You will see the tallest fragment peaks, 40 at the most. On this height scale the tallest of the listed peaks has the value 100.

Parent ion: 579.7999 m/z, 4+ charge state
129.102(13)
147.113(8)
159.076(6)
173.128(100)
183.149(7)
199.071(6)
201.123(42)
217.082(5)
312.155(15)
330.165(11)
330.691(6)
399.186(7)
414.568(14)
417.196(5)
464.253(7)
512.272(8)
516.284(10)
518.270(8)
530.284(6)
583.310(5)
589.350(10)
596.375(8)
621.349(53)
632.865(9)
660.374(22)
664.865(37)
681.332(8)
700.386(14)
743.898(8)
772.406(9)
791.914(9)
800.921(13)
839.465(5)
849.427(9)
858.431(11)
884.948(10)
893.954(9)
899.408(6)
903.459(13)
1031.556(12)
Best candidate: SLESLADGGSASPIKDQPVM(ox)AVK
Confidence: 99%
Lower-ranked matches: -
Modified residues: oxidation on M20 | Formula: C98H166N26O36S | Calculated monoisotopic mass: 2315.1679 Da | Precursor mass error: +1.1 ppm | Explained intensity: 96% | Backbone bonds with an ion: 16 of 22 | From protein: Fanconi anemia group E protein (FANCE, Q9HB96)
Ion assignments:
147.113 y1
464.253 y4
660.374 y6
330.691 y6^2
903.459 y8
1031.556 y9
516.284 y9^2
621.349 y11^2
414.568 y11^3
664.865 y12^2
700.386 y13^2
743.898 y14^2
772.406 y15^2
800.921 y16^2
858.431 y17^2
893.954 y18^2
201.123 b2
330.165 b3
417.196 b4
530.284 b5
129.102 y1-H2O
596.375 y6-CH4SO
839.465 y8-CH4SO
589.350 y11-CH4SO^2
632.865 y12-CH4SO^2
791.914 y16-H2O^2
849.427 y17-H2O^2
884.948 y18-H2O^2
312.155 b3-H2O
399.186 b4-H2O
512.272 b5-H2O
583.310 b6-H2O
899.408 b10-H2O
173.128 a2
159.076 SA internal
199.071 ES-H2O internal
217.082 ES internal

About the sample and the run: The sample material stems from Homo sapiens. The proteins had been digested by trypsin. Ions fragmented via HCD.